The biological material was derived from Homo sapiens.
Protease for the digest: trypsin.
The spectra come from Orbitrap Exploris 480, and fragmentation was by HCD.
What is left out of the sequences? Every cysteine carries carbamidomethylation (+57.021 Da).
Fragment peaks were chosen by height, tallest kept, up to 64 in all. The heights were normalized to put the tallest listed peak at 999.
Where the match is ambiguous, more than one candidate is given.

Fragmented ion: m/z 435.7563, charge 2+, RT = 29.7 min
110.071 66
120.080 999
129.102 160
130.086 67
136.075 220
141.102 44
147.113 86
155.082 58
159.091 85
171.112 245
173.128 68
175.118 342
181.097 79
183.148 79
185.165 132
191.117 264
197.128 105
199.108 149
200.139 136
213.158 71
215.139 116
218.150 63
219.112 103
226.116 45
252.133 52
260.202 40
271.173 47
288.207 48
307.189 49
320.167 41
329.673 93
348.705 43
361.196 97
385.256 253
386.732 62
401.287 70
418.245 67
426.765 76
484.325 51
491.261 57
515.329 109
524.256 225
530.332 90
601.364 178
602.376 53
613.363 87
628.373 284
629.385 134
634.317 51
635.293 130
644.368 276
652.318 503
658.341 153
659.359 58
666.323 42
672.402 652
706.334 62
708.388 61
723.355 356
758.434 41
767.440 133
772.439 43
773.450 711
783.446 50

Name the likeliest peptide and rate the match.
1. PTAAELLR | confident, 99%

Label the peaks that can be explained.
175.118 = y1; 288.207 = y2; 401.287 = y3; 530.332 = y4; 601.364 = y5; 672.402 = y6; 773.450 = y7; 199.108 = b2; 271.173 = y2-NH3; 181.097 = b2-H2O; 252.133 = b3-H2O; 171.112 = a2